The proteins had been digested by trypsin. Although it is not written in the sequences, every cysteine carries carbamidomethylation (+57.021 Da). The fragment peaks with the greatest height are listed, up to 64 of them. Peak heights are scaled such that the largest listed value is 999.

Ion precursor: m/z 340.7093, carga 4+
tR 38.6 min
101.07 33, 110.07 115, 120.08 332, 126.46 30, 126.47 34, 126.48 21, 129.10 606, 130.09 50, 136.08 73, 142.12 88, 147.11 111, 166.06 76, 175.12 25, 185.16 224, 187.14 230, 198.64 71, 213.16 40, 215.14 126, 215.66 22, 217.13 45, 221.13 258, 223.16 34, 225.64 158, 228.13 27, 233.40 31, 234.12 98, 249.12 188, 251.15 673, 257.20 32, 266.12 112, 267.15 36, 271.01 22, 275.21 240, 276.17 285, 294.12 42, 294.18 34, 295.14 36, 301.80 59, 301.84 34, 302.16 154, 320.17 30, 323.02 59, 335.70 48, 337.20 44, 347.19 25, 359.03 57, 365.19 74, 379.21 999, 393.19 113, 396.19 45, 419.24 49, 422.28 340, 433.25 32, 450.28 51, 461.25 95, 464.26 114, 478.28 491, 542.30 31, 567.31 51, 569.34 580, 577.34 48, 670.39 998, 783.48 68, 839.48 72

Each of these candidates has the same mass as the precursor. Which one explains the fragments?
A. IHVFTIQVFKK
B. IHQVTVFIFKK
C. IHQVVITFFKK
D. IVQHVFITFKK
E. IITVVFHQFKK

C, i.e. IHQVVITFFKK. Matched fragment ions of the b and y series: 5 for A, 6 for B, 11 for C, 7 for D and 3 for E.

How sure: 99%
Fragment assignments: 379.21 -> b3+, 670.39 -> y5+, 251.15 -> b2+, 129.10 -> y1-H2O+, 569.34 -> y4+, 478.28 -> b4+, 422.28 -> y3+, 120.08 -> imm. F, 276.17 -> int(FK), 221.13 -> int(TF-CO), 275.21 -> y2+, 187.14 -> int(IT-CO), 185.16 -> int(VI-CO), 249.12 -> int(TF), 215.14 -> int(IT), 110.07 -> imm. H, 464.26 -> int(HQVV), 266.12 -> int(HQ), 147.11 -> y1+, 461.25 -> b4-NH3+, 365.19 -> int(HQV), 783.48 -> y6+, 450.28 -> a4+, 130.09 -> y1-NH3+, 577.34 -> b5+, 335.70 -> y5++, 396.19 -> int(TFF), 213.16 -> int(VI), 295.14 -> int(FF), 267.15 -> int(FF-CO), 223.16 -> a2+, 101.07 -> imm. Q, 257.20 -> y2-H2O+, 228.13 -> int(QV)